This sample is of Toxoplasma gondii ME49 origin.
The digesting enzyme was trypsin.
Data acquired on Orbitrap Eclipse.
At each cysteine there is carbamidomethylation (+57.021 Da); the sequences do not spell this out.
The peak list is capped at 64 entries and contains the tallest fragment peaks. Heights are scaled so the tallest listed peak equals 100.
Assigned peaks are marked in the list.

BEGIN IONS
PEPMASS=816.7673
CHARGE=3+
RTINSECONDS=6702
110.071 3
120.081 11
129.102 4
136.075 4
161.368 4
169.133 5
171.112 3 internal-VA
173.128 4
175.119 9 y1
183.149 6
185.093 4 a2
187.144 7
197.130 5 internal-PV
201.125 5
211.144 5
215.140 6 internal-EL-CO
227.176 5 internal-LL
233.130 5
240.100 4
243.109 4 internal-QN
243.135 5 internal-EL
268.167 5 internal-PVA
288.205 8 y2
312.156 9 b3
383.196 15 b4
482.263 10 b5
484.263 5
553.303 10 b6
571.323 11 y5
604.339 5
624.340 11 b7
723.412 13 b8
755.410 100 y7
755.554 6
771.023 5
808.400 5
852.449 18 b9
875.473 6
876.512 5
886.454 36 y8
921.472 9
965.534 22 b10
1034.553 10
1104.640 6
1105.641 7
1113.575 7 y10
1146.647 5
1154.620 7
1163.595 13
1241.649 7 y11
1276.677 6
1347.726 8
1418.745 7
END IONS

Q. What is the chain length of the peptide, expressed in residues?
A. Its length is 23 residues.

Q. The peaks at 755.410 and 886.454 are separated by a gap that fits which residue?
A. The observed gap, 131.044, agrees with the residue mass of methionine (M), 131.040.

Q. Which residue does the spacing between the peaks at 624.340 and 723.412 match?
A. The observed gap, 99.072, agrees with the residue mass of valine (V), 99.068.

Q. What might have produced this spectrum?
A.
- DPVAVAAVELLEQNLMPSPGELR - almost certain, 99%

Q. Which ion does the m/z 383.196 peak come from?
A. Ion b4 is the peak at m/z 383.196: the first 4 residues (DPVA), charge 1+.